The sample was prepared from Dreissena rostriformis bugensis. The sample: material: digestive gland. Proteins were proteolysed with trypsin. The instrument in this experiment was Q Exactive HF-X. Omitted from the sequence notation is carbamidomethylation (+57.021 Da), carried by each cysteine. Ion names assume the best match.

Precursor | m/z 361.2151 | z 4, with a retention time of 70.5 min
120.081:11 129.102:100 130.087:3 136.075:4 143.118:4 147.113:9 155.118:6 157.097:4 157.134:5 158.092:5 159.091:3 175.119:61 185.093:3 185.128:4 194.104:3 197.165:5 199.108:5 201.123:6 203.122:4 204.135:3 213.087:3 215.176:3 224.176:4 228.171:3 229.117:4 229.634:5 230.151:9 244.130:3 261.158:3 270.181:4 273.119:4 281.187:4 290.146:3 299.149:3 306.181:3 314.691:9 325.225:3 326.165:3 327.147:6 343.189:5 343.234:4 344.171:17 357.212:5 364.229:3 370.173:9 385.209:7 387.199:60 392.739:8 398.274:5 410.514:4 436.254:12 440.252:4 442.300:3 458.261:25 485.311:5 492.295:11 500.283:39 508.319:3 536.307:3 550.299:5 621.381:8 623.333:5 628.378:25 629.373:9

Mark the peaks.
175.119  y1 +R
290.146  y2 +D
387.199  y3 +P
194.104  y3^2
500.283  y4 +L
628.378  y5 +K
314.691  y5^2
364.229  y6^2 +V
392.739  y7^2 +G
436.254  y8^2 +S
230.151  b2 +TK
343.234  b3 +I
458.261  b4 +D
229.634  b4^2
158.092  y1-NH3
273.119  y2-NH3
370.173  y3-NH3
306.181  y5-NH3^2
325.225  b3-H2O
440.252  b4-H2O
129.102  internal-GV-CO
157.097  internal-GV
185.093  internal-PD-CO
201.123  internal-IS
213.087  internal-PD
228.171  internal-VK
229.117  internal-ID
244.130  internal-SGV
357.212  internal-KID
398.274  internal-GVKL

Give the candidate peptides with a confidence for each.
TKIDISGVKLPDR (0.99)